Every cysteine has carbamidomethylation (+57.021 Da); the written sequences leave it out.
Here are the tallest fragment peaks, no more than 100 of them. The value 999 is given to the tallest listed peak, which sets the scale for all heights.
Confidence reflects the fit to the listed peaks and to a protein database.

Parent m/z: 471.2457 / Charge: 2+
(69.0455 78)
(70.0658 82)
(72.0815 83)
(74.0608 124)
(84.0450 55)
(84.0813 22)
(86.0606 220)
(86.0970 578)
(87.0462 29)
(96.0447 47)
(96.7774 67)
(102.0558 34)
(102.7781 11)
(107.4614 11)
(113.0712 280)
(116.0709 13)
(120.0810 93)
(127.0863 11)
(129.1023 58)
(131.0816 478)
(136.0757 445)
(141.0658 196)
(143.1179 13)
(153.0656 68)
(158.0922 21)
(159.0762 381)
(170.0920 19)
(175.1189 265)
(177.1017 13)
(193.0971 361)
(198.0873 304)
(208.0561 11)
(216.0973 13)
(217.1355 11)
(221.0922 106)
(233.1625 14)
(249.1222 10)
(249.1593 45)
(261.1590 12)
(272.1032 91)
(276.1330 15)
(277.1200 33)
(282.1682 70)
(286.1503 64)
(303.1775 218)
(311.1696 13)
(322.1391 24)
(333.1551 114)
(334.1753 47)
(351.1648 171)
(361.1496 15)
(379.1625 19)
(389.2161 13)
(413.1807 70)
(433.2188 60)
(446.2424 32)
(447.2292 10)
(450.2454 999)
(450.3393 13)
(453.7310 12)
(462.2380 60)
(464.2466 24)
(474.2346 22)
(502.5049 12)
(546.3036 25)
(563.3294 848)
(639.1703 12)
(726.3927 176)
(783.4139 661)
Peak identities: 175.12 [y(1)]; 303.18 [y(2)]; 450.25 [y(3)]; 563.33 [y(4)]; 282.17 [y(4)^2+]; 726.39 [y(5)]; 783.41 [y(6)]; 159.08 [b(2)]; 216.10 [b(3)]; 379.16 [b(4)]; 158.09 [y(1)-NH3]; 286.15 [y(2)-NH3]; 433.22 [y(3)-NH3]; 546.30 [y(4)-NH3]; 141.07 [b(2)-H2O]; 198.09 [b(3)-H2O]; 361.15 [b(4)-H2O]; 474.23 [b(5)-H2O]; 131.08 [a(2)]; 351.16 [a(4)]; 462.24 [prec-H2O^2+]; 193.10 [internal GY-CO]; 221.09 [internal GY]; 233.16 [internal LF-CO]; 261.16 [internal LF]; 276.13 [internal FQ]; 322.14 [internal TGY]; 334.18 [internal GYL]; 389.22 [internal LFQ]; 74.06 [imm. T]; 84.05 [imm. Q-NH3]; 86.10 [imm. L/I]; 120.08 [imm. F]; 136.08 [imm. Y]
Ranking: {"GTGYLFQR": "secure, 99%"}
Modified residues: none; Chemical formula: C43H64N12O12; Precursor mass error: +0.2 ppm; Bonds covered: 6 of 7; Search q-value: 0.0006; Neutral mass: 940.477 Da; Order not fixed by the main ion series: G1-T2

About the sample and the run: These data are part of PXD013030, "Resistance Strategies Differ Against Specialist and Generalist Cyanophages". Conditions of this sample: organism: Synechococcus; treatment: cyanophage infection. Peptides were produced with trypsin as the protease. Fragment spectra were generated by HCD and measured on Q Exactive.